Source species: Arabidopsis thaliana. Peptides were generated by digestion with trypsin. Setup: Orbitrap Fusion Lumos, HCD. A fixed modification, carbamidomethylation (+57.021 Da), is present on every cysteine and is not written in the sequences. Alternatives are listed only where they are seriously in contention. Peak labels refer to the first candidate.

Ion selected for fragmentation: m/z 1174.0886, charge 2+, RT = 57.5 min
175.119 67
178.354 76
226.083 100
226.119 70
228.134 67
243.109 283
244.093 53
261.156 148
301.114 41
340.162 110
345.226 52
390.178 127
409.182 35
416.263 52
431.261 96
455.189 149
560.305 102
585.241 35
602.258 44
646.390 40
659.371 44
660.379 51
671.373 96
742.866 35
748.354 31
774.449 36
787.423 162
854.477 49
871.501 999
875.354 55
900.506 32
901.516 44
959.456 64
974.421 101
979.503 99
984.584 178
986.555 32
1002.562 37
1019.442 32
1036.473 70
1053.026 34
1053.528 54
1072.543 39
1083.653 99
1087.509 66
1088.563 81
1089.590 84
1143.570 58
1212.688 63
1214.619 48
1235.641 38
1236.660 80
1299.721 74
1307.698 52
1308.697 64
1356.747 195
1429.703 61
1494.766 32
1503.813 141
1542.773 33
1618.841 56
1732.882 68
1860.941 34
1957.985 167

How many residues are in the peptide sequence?
Residues: 23.

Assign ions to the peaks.
y1 at 175.119; y3 at 345.226; y6 at 646.390; y8 at 774.449; y9 at 871.501; y10 at 984.584; y11 at 1083.653; y12 at 1212.688; y13 at 1299.721; y14 at 1356.747; y15 at 1503.813; y16 at 1618.841; y17 at 1732.882; y19 at 1860.941; y20 at 1957.985; y20++ at 979.503; y21++ at 1053.026; b2 at 243.109; b3 at 390.178; y9-NH3 at 854.477; b2-NH3 at 226.083; int. PGA at 226.119; int. PGAN at 340.162; int. PGAND at 455.189; int. PGANDF at 602.258; y21++ isotope at 1053.528

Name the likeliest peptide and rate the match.
1. NQFPGANDFGSEVIPGATSLGLR (confidence 0.99)
Another precursor seems to contribute: DQGSCGSCWAFSTIGAVEGINK/2 at m/z 1172.52, with b2 at 244.093; y2 at 261.156; b3 at 301.114; y4 at 431.261; y5 at 560.305; y6 at 659.371